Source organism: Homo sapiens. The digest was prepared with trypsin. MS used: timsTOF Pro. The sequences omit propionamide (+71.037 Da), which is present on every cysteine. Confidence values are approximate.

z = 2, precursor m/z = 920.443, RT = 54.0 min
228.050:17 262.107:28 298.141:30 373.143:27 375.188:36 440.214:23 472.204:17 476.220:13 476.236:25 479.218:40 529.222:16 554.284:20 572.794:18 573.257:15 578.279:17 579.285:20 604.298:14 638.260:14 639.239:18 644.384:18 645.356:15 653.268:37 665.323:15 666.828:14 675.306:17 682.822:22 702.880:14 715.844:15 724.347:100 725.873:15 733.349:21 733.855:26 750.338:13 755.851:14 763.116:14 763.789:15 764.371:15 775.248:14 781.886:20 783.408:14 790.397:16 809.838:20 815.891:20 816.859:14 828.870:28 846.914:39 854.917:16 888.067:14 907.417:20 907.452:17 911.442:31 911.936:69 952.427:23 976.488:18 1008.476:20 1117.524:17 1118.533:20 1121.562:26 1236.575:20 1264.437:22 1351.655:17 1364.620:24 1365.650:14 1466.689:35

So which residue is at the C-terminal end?
Glutamate, E.

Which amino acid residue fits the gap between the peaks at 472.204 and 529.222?
Delta = 57.018; match: glycine (G) (residue mass 57.021).

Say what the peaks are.
- y2 +NE, 262.107
- y3 +L, 375.188
- y4 +T, 476.236
- y5 +Q, 604.298
- b4, 472.204
- b5 +G, 529.222
- b8 +LHQ, 907.417
- b9 +T, 1008.476
- b10 +L, 1121.562
- b11 +D, 1236.575
- b12 +Q, 1364.620
- b12²⁺, 682.822
- b13²⁺ +T, 733.349
- b15²⁺ +LN, 846.914
- y12-NH3, 1351.655
- y13-NH3²⁺, 725.873
- b13-H2O²⁺, 724.347
- p-H2O²⁺, 911.442
- p-NH3²⁺, 911.936
- b13²⁺ 13C, 733.855

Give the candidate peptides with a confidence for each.
* EENVGLHQTLDQTLNE (0.99)

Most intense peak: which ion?
The annotation at m/z 724.347 is b13-H2O²⁺, which stands for the first 13 residues (EENVGLHQTLDQT), charge 2+ after loss of water.